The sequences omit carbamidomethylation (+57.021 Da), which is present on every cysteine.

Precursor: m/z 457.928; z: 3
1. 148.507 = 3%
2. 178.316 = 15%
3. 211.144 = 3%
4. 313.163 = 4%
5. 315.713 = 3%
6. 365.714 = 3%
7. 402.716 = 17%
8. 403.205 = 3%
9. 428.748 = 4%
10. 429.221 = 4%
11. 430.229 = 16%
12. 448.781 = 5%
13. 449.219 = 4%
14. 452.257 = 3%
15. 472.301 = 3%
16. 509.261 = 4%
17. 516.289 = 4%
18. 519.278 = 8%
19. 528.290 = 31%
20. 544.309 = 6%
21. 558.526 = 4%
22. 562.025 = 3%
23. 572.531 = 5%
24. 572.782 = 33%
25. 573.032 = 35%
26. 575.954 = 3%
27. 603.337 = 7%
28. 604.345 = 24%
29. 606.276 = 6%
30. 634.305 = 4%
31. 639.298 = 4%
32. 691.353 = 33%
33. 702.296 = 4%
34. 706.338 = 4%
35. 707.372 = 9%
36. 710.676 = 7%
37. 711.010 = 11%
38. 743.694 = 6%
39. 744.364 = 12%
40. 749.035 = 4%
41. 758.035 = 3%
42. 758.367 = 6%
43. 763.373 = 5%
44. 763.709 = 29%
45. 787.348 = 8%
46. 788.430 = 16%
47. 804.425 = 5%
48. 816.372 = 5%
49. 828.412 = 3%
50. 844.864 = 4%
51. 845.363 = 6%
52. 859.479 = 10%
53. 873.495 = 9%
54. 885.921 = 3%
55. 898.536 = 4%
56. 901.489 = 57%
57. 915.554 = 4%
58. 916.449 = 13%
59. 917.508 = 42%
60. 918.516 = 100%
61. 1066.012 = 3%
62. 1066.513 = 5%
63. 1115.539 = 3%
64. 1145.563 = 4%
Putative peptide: LRSEGVTILNNR, probability 0.90
Formula: C57H102N20O19
Monoisotopic mass: 1370.7630 Da
Share of listed intensity explained: 3%
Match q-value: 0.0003
Labelled peaks:
1. 148.507 = 3% <unknown>
2. 178.316 = 15% <unknown>
3. 211.144 = 3% <unknown>
4. 313.163 = 4% <b6-17^2>
5. 315.713 = 3% <unknown>
6. 365.714 = 3% <y6^2>
7. 402.716 = 17% <unknown>
8. 403.205 = 3% <y3>
9. 428.748 = 4% <b8^2>
10. 429.221 = 4% <unknown>
11. 430.229 = 16% <unknown>
12. 448.781 = 5% <unknown>
13. 449.219 = 4% <unknown>
14. 452.257 = 3% <precursor-17^3>
15. 472.301 = 3% <unknown>
16. 509.261 = 4% <unknown>
17. 516.289 = 4% <y4>
18. 519.278 = 8% <unknown>
19. 528.290 = 31% <unknown>
20. 544.309 = 6% <unknown>
21. 558.526 = 4% <unknown>
22. 562.025 = 3% <unknown>
23. 572.531 = 5% <unknown>
24. 572.782 = 33% <unknown>
25. 573.032 = 35% <unknown>
26. 575.954 = 3% <unknown>
27. 603.337 = 7% <unknown>
28. 604.345 = 24% <unknown>
29. 606.276 = 6% <unknown>
30. 634.305 = 4% <unknown>
31. 639.298 = 4% <unknown>
32. 691.353 = 33% <unknown>
33. 702.296 = 4% <unknown>
34. 706.338 = 4% <unknown>
35. 707.372 = 9% <unknown>
36. 710.676 = 7% <unknown>
37. 711.010 = 11% <unknown>
38. 743.694 = 6% <unknown>
39. 744.364 = 12% <unknown>
40. 749.035 = 4% <unknown>
41. 758.035 = 3% <unknown>
42. 758.367 = 6% <unknown>
43. 763.373 = 5% <unknown>
44. 763.709 = 29% <unknown>
45. 787.348 = 8% <unknown>
46. 788.430 = 16% <unknown>
47. 804.425 = 5% <unknown>
48. 816.372 = 5% <unknown>
49. 828.412 = 3% <unknown>
50. 844.864 = 4% <unknown>
51. 845.363 = 6% <unknown>
52. 859.479 = 10% <unknown>
53. 873.495 = 9% <unknown>
54. 885.921 = 3% <unknown>
55. 898.536 = 4% <unknown>
56. 901.489 = 57% <unknown>
57. 915.554 = 4% <unknown>
58. 916.449 = 13% <unknown>
59. 917.508 = 42% <unknown>
60. 918.516 = 100% <unknown>
61. 1066.012 = 3% <unknown>
62. 1066.513 = 5% <unknown>
63. 1115.539 = 3% <unknown>
64. 1145.563 = 4% <unknown>

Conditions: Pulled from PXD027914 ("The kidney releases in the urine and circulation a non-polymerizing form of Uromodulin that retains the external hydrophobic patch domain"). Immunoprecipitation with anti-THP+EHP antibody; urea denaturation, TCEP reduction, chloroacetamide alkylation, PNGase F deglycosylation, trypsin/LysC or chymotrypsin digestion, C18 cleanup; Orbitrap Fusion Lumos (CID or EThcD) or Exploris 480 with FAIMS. Sample details: organism: Homo sapiens; method: Orbitrap Fusion Lumos, trypsin digest, EThcD. Cleaved with trypsin. How were the ions fragmented? By EThcD.